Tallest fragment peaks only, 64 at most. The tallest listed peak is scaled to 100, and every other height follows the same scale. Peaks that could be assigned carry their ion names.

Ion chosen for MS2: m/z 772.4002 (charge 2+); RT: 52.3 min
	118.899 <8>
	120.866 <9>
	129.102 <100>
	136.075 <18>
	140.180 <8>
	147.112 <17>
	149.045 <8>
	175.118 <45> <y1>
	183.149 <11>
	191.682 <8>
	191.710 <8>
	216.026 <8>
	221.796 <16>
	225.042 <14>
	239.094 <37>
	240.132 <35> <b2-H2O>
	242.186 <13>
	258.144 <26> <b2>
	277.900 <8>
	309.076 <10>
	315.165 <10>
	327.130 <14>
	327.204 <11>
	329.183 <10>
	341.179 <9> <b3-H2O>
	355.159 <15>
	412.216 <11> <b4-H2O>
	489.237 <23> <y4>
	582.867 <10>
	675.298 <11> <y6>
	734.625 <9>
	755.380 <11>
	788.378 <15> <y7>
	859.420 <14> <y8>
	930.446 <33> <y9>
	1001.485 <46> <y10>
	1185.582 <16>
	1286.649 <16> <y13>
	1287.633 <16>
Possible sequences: {"EKTAIAAALADAENR": "probable, 90%"}
Molecular formula: C64H110N20O24
Theoretical neutral mass: 1542.8002 Da
Mass error: -9.3 ppm
Matched intensity: 40%
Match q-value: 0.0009
Organism: Nitrospira moscoviensis
Neutral mass: 1542.786 Da
Order not shown by the fragments: E1-K2, T3-I5, A10-D11, A12-N14

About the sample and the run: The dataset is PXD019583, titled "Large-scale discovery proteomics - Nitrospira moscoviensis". Organism(s): Nitrospira moscoviensis. The sample: run type: fraction series; strain: M-1; genome: NZ_CP011801.1; material: cells; medium: NOB mineral salts medium with nitrite; setting: membrane bioreactor, steady state; extract: soluble protein fraction, high pH reversed-phase fractionated; fraction: high pH fraction 3. Enzymatic digestion was performed using trypsin. Mass spectrometer: Q Exactive.